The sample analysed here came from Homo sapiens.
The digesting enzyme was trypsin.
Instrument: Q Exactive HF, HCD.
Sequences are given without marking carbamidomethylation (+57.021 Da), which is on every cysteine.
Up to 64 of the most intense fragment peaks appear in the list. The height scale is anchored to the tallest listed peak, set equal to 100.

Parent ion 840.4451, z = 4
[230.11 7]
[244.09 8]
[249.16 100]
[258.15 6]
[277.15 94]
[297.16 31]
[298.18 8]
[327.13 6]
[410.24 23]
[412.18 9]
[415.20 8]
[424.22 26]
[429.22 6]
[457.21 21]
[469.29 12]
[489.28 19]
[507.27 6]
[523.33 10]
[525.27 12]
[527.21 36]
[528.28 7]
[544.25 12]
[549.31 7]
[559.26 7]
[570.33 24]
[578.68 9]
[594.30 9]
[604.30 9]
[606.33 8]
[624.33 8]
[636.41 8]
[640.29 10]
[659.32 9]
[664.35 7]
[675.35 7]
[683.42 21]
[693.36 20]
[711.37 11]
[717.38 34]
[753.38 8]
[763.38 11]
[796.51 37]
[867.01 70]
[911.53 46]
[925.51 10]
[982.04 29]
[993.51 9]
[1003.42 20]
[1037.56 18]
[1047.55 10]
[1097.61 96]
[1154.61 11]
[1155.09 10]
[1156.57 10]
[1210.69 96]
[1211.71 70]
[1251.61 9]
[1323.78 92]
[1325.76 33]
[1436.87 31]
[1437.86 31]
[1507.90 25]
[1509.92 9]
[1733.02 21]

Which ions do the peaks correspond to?
469.29 (y4); 570.33 (y5 +T); 683.42 (y6 +L); 796.51 (y7 +I); 911.53 (y8 +D); 1097.61 (y9 +W); 549.31 (y9^2); 1210.69 (y10 +I); 1323.78 (y11 +I); 1436.87 (y12 +I); 1507.90 (y13 +A); 1733.02 (y15 +PQ); 867.01 (y15^2); 982.04 (y17^2 +DD); 277.15 (b2 +YL); 624.33 (b5 +VTF); 711.37 (b6 +S); 1037.56 (y18-NH3^2); 606.33 (b5-H2O); 693.36 (b6-H2O); 249.16 (a2); 230.11 (internal-TQ); 244.09 (internal-QD); 297.16 (internal-PQA); 298.18 (internal-SPL); 410.24 (internal-PQAI); 412.18 (internal-DPQA); 415.20 (internal-IWD); 429.22 (internal-SPLM); 457.21 (internal-PLMD); 523.33 (internal-PQAII); 528.28 (internal-IIWD); 636.41 (internal-PQAIII); 1437.86 (y12 13C)

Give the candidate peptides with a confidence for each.
YLVTFSPLMDTQDDPQAIIIWDILTGHKK (prob. 0.99)

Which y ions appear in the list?
y4, y5, y6, y7, y8, y9, y10, y11, y12, y13, y15 and y17.

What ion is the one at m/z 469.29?
That peak, m/z 469.29, is y4: the last 4 residues (GHKK), charge 1+.

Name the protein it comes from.
Eukaryotic translation initiation factor 3 subunit B (EIF3B, P55884), residues 387 to 415.